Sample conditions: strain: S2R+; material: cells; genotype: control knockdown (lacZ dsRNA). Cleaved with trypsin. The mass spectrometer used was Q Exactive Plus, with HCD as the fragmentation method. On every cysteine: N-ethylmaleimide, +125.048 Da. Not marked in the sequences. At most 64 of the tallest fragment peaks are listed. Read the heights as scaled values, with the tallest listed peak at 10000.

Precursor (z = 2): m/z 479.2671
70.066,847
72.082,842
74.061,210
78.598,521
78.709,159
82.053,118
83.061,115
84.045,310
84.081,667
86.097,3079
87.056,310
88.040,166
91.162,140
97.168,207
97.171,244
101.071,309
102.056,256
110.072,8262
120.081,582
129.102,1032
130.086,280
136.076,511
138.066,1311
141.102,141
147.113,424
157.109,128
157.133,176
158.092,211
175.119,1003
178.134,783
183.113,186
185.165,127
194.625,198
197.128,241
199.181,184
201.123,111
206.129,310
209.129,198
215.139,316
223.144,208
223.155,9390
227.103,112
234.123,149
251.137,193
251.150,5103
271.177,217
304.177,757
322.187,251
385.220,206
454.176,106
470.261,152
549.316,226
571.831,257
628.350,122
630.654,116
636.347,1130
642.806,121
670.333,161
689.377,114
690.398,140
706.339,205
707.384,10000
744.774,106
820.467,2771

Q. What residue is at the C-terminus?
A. R, that is, arginine.

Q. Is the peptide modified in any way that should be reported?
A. Negative.

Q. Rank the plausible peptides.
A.
1. HIASFNIR - 99%

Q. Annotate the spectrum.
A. {"immonium L/I": 86.10, "immonium N": 87.06, "immonium H": 110.07, "immonium F": 120.08, "y1-H2O+": 157.11, "y1-NH3+": 158.09, "y1+": 175.12, "a2+": 223.16, "b2+": 251.15, "y2-NH3+": 271.18, "b3-H2O+": 304.18, "b3+": 322.19, "y3-NH3+": 385.22, "precursor-H2O++": 470.26, "y4+": 549.32, "y5+": 636.35, "b6+": 670.33, "y6-H2O+": 689.38, "y6+": 707.38, "y7+": 820.47}

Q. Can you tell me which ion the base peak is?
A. m/z 707.384 corresponds to y6+, i.e. the last 6 residues (ASFNIR), charge 1+.